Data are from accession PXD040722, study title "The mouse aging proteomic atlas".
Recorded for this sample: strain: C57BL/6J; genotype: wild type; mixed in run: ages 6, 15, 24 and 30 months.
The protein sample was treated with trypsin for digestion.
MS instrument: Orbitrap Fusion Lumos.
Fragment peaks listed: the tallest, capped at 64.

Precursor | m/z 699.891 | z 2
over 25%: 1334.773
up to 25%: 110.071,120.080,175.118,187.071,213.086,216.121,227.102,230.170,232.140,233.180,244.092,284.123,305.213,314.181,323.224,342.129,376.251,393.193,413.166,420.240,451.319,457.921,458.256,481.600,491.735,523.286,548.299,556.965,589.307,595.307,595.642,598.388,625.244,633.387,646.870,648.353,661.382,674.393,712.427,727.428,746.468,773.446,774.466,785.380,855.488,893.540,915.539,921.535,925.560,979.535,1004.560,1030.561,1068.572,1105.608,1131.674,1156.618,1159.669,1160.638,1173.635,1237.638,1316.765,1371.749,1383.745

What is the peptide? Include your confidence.
[+304.2071]-DQIIFM[+15.9949]VGR [0.99]

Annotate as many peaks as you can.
[(175.118, "y1"), (232.140, "y2"), (979.535, "y8"), (420.240, "b1"), (548.299, "b2"), (661.382, "b3"), (774.466, "b4"), (921.535, "b5"), (1068.572, "b6"), (314.181, "y3-NH3"), (674.393, "y6-CH4SO"), (915.539, "y8-CH4SO"), (633.387, "a3"), (746.468, "a4"), (893.540, "a5"), (120.080, "immonium F"), (305.213, "whole tag")]